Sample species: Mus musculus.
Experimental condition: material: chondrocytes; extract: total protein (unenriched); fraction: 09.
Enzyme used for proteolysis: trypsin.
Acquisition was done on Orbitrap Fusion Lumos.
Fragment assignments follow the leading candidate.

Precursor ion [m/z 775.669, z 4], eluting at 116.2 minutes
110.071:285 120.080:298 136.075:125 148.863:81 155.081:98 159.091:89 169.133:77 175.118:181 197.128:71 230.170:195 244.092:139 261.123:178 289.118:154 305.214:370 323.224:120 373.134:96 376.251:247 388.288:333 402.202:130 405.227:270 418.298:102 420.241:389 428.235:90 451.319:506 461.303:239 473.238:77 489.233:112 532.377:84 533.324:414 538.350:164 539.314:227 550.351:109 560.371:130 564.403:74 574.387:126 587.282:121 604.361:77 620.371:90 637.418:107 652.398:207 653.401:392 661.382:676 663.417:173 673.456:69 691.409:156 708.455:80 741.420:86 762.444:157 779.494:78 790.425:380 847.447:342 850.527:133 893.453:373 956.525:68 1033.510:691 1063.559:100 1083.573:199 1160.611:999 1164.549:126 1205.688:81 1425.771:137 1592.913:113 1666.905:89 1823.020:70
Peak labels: y1 = 175.12; y3 = 405.23; y7 = 893.45; y9 = 1063.56; y10 = 1160.61; y11 = 1592.91; y13 = 1823.02; b1 = 420.24; b2 = 533.32; b3 = 661.38; b4 = 790.43; b5 = 847.45; b7 = 1033.51; b8 = 1164.55; PG internal = 155.08; GAD internal = 244.09; PY internal = 261.12; EGAD internal = 373.13; PYLD internal = 489.23; VK[TMTpro] internal = 532.38; MVK[TMTpro] internal = 663.42; imm(Y) = 136.08; whole tag = 305.21
Likeliest peptide: [TMTpro]-DIQEGADMLMVK[TMTpro]PGLPYLDMVR, probability 0.99
Mods: a TMTpro tag on the N-terminus and a TMTpro tag on K12; Formula: C125[13C]14H229N29[15N]4O39S3; Monoisotopic mass: 3098.6464 Da; From protein: Delta-aminolevulinic acid dehydratase (Alad, P10518); Residues: 241-262; Species: Mus musculus; Precursor neutral mass: 3098.647 Da; Order not fixed by the main ion series: A6-D7, M10-V11, G14-L15, P16-D19, M20-V21
Probable co-eluting peptide: [TMTpro]-APFAAHGYGAFLTLSILDR, 3+, precursor 775.43. Ions: b3 = 620.37; b4 = 691.41; b5 = 762.44; b7 = 956.53; y11 = 1205.69; y13 = 1425.77